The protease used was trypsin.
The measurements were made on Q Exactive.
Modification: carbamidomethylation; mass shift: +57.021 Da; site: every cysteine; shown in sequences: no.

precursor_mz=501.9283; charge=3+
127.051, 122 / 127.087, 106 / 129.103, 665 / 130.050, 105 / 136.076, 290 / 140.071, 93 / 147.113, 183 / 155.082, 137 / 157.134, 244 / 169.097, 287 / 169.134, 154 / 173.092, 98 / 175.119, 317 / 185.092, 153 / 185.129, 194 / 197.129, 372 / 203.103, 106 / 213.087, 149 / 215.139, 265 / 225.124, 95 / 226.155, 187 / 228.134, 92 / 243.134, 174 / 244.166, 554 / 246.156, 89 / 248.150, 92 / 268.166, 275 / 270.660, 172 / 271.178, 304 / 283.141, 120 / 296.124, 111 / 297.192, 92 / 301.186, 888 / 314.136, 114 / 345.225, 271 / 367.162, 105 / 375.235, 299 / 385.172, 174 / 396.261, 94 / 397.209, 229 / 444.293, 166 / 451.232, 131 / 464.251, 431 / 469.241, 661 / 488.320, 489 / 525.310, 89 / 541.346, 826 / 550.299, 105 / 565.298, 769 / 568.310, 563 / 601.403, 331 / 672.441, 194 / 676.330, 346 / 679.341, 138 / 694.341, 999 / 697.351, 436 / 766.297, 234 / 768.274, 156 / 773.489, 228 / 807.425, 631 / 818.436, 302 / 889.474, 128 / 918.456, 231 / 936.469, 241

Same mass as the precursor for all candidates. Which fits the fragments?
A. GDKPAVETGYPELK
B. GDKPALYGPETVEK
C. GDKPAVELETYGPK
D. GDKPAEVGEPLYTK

Best fit: C
Matches (b and y ions) = 7 for A, 3 for B, 12 for C and 5 for D.

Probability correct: 99%
Matched peaks:
m/z 127.087: internal GP-CO
m/z 129.103: y1-H2O
m/z 136.076: Imm-Y
m/z 147.113: y1
m/z 155.082: internal GP
m/z 169.097: internal PA
m/z 215.139: internal EL-CO
m/z 225.124: internal EL-H2O
m/z 226.155: y2-H2O
m/z 243.134: internal EL
m/z 244.166: y2
m/z 268.166: internal PAV
m/z 283.141: b3-H2O
m/z 297.192: internal KPA
m/z 301.186: y3
m/z 396.261: internal KPAV
m/z 397.209: b8-NH3^2+
m/z 451.232: b5-H2O
m/z 464.251: y4
m/z 469.241: b5
m/z 550.299: b6-H2O
m/z 565.298: y5
m/z 568.310: b6
m/z 676.330: y6-H2O
m/z 679.341: b13^2+
m/z 694.341: y6
m/z 697.351: b7
m/z 807.425: y7
m/z 918.456: y8-H2O
m/z 936.469: y8